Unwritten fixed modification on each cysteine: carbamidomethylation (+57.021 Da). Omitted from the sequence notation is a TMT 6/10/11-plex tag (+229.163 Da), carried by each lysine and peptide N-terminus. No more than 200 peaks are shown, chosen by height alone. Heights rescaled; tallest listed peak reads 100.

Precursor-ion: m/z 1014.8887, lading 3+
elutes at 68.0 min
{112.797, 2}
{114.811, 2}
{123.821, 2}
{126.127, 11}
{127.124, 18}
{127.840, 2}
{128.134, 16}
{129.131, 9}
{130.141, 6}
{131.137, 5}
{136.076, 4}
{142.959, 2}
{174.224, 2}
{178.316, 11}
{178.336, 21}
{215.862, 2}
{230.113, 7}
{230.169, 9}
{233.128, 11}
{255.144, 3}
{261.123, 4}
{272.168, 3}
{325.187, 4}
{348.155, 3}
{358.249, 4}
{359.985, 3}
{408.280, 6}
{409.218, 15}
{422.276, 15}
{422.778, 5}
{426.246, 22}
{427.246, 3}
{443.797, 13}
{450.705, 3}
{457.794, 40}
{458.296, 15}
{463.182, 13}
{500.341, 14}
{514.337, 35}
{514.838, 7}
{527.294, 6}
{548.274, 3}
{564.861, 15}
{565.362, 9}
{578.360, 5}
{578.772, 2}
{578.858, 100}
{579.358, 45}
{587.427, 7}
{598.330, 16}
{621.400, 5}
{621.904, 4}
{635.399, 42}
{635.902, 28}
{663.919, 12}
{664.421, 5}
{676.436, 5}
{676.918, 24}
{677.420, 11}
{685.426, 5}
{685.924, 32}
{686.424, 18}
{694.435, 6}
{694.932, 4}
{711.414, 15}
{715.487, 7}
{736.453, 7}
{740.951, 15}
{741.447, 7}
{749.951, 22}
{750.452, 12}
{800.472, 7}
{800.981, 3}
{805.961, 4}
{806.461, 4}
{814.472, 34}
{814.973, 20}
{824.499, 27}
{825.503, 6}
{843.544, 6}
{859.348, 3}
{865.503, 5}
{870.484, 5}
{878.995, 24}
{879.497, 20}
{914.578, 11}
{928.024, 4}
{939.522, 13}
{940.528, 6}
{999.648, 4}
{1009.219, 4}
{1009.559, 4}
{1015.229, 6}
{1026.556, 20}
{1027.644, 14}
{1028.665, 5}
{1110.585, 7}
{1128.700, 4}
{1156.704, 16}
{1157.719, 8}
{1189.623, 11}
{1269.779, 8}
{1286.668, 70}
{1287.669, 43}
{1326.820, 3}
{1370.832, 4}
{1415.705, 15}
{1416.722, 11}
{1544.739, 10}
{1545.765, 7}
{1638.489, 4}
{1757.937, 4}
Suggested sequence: KQQAIELTQEEPYSDIIATPGPR, probability 0.99
Modifications: only the fixed ones
Formula: C129[13C]8H222N32[15N]2O43
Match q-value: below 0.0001
From protein: Double-strand-break repair protein rad21 homolog (RAD21, O60216)
Residues: 605-627
Taxon: Homo sapiens
Observed mass: 3041.644 Da
Peak assignments: [(126.127, "reporter ion"), (127.124, "reporter ion"), (128.134, "reporter ion"), (129.131, "reporter ion"), (130.141, "reporter ion"), (131.137, "reporter ion"), (136.076, "imm Y"), (230.113, "int. TQ"), (230.169, "cleaved tag"), (233.128, "int. PY-CO"), (255.144, "y2-NH3"), (261.123, "int. PY"), (272.168, "y2"), (348.155, "int. PYS"), (358.249, "b2++"), (409.218, "y4-NH3"), (422.276, "b3++"), (422.778, "b3++ M+1"), (426.246, "y4"), (427.246, "y4 M+1"), (457.794, "b4++"), (458.296, "b4++ M+1"), (463.182, "int. PYSD"), (514.337, "b5++"), (514.838, "b5++ M+1"), (527.294, "y5"), (578.858, "b6++"), (579.358, "b6++ M+1"), (587.427, "b1"), (598.330, "y6"), (635.399, "b7++"), (635.902, "b7++ M+1"), (676.918, "b8-H2O++"), (677.420, "b8-H2O++ M+1"), (685.924, "b8++"), (686.424, "b8++ M+1"), (711.414, "y7"), (715.487, "b2"), (740.951, "b9-H2O++"), (741.447, "b9-H2O++ M+1"), (749.951, "b9++"), (750.452, "b9++ M+1"), (805.961, "b10-NH3++"), (806.461, "b10-NH3++ M+1"), (814.472, "b10++"), (814.973, "b10++ M+1"), (824.499, "y8"), (825.503, "y8 M+1"), (843.544, "b3"), (870.484, "b11-NH3++"), (878.995, "b11++"), (879.497, "b11++ M+1"), (914.578, "b4"), (939.522, "y9"), (940.528, "y9 M+1"), (1009.219, "parent-NH3+++"), (1009.559, "parent-NH3+++ M+1"), (1026.556, "y10"), (1156.704, "b6"), (1189.623, "y11"), (1269.779, "b7"), (1286.668, "y12"), (1287.669, "y12 M+1"), (1370.832, "b8"), (1415.705, "y13")]

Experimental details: Species sampled: Homo sapiens. Proteins extracted in 8 M urea, reduced, alkylated, trypsin digested 14 h, TMT sixplex labelled, pooled, desalted, HPLC fractionated; nano-LC-MS/MS on Orbitrap Fusion Lumos in data-dependent acquisition. Conditions of this sample: material: cultured cells. The digest was prepared with trypsin. Instrument: Orbitrap Fusion Lumos (fragmentation by HCD).